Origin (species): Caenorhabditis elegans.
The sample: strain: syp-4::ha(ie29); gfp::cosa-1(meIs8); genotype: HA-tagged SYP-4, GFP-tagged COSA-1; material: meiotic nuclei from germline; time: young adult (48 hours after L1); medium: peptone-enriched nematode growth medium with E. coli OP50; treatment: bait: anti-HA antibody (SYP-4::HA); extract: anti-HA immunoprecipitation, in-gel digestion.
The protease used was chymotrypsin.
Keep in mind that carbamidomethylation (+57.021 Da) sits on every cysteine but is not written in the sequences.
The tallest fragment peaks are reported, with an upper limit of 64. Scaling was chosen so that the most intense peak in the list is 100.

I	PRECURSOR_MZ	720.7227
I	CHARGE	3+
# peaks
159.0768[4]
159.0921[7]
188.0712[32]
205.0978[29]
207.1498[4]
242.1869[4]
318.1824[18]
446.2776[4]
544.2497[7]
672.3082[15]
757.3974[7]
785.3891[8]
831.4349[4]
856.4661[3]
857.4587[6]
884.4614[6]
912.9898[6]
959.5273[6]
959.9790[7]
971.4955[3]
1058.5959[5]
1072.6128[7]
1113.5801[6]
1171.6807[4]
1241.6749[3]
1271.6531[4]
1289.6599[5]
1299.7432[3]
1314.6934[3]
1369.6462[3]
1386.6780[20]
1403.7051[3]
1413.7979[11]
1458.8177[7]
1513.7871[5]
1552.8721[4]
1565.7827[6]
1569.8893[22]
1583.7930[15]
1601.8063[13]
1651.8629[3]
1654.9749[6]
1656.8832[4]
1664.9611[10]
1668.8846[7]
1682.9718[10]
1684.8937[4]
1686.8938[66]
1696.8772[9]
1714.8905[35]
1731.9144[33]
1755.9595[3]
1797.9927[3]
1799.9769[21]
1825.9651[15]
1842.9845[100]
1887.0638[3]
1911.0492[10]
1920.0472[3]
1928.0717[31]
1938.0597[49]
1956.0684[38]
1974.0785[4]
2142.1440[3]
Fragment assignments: b(2) = 159.0768 | immonium W = 159.0921 | y(1) = 205.0978 | internal IK = 242.1869 | y(2) = 318.1824 | y(3) = 446.2776 | b(5) = 544.2497 | b(6) = 672.3082 | a(7) = 757.3974 | b(7) = 785.3891 | a(8) = 856.4661 | b(8) = 884.4614 | b(17)-H2O++ = 912.9898 | b(9) = 971.4955 | b(12) = 1271.6531 | b(13)-NH3 = 1369.6462 | b(13) = 1386.6780 | b(15)-H2O = 1583.7930 | b(15) = 1601.8063 | a(16) = 1686.8938 | b(16)-H2O = 1696.8772 | b(16) = 1714.8905 | b(17)-NH3 = 1825.9651 | b(17) = 1842.9845 | y(16) = 1887.0638 | a(18) = 1928.0717 | b(18)-H2O = 1938.0597 | b(18) = 1956.0684
Putative peptide: SADNRQIVSGSRDKSIKLW, 99%
Modifications: none
Chemical formula: C92H154N30O30
Calculated monoisotopic mass: 2159.1447 Da
Mass error: +0.7 ppm
Share of listed intensity explained: 65%
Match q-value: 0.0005
Protein match: Small ribosomal subunit protein RACK1 (rack-1, Q21215)
Residues: 120-138
Species: Caenorhabditis elegans